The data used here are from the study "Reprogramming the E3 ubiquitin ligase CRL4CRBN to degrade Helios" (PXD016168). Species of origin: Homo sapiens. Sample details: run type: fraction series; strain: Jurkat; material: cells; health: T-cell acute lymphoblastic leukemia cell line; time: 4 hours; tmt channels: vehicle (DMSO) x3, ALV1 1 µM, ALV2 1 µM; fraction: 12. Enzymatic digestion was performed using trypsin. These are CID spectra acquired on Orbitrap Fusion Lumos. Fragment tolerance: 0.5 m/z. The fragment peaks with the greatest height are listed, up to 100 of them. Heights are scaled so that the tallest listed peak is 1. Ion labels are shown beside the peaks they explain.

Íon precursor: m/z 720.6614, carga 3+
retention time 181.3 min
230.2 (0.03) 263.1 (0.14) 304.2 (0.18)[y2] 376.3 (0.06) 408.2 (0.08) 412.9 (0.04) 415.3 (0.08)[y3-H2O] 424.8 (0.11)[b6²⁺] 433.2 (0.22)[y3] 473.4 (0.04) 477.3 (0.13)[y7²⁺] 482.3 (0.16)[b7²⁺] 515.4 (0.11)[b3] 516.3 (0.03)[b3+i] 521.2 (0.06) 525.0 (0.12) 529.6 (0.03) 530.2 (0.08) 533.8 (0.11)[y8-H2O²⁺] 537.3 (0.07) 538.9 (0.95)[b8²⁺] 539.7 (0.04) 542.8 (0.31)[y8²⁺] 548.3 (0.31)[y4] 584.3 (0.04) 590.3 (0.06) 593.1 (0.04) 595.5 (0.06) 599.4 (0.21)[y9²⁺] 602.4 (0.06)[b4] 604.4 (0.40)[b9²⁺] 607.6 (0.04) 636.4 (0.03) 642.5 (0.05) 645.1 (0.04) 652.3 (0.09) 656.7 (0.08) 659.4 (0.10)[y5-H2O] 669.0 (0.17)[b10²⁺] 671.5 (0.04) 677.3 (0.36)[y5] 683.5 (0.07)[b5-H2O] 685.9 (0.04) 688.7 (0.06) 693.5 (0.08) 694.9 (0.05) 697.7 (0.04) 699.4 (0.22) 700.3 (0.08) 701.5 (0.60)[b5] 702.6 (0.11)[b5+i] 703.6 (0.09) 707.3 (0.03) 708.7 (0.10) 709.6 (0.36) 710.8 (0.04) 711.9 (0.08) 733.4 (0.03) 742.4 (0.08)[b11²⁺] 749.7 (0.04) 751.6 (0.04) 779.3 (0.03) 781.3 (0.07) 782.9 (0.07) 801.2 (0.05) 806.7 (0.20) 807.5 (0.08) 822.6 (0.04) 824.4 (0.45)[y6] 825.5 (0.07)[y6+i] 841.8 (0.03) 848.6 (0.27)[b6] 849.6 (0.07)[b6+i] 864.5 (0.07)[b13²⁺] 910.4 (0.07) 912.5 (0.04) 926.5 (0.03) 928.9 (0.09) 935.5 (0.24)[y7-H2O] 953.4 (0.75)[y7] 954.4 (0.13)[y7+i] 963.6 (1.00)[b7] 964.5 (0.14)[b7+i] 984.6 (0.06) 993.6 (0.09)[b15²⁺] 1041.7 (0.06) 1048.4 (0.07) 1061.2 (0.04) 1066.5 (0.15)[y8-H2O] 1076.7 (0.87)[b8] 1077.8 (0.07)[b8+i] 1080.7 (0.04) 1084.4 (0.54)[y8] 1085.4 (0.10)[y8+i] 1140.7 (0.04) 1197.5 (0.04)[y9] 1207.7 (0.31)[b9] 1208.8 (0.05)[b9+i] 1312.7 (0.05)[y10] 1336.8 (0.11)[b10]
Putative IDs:
- (tmt)-GVESVFDIMEM(ox)EDEER | 0.99
Elemental formula: C87[13C]4H143N20[15N]O35S2
Calculated monoisotopic mass: 2158.9601 Da
Precursor error: +1.0 ppm
Intensity explained: 73%
Cleavages seen: 13 of 15
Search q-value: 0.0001
Precursor neutral mass: 2158.962 Da